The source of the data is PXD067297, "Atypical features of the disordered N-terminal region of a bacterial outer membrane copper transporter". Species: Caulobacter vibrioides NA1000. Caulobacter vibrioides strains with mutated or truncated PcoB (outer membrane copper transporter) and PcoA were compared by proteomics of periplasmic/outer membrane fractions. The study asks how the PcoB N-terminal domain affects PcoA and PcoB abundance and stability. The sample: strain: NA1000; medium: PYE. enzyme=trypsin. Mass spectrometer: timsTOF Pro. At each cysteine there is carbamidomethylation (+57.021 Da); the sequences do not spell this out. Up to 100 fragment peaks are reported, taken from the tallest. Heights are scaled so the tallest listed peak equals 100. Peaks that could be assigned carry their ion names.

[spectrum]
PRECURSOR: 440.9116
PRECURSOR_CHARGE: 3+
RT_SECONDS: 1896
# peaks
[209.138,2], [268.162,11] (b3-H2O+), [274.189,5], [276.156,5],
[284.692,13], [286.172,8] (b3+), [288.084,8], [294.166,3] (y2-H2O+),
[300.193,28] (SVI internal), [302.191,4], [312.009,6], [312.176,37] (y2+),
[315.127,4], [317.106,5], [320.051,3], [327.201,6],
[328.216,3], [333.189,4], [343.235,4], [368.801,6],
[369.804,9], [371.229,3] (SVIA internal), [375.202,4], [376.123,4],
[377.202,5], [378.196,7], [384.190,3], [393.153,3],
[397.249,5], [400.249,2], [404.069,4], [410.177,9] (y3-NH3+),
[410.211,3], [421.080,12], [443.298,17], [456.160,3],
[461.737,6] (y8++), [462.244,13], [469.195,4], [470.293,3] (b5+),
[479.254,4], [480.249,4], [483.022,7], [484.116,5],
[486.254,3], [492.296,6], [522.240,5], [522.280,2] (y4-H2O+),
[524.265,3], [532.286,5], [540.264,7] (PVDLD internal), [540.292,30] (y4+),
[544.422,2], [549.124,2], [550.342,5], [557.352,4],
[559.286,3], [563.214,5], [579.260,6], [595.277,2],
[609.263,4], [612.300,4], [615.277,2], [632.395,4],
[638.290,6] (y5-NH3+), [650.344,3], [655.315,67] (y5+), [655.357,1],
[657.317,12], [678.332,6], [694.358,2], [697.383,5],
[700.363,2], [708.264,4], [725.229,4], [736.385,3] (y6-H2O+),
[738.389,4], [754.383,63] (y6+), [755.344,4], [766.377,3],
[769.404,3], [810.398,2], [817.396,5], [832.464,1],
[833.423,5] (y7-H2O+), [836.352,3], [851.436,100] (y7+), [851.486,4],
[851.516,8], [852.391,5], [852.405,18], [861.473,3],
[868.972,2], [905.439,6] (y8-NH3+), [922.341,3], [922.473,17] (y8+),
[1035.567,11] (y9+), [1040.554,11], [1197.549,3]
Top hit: VSVIAPVDLDHR
Confidence in the match: very strong
Modified residues: none | Error: -5.1 ppm | Intensity explained: 53% | Bond coverage: 7 of 11 | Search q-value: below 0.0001 | Source protein: Dihydrofolate synthase/folylpolyglutamate synthase (CCNA_03655, A0A0H3CDY1) | Protein's organism: Caulobacter vibrioides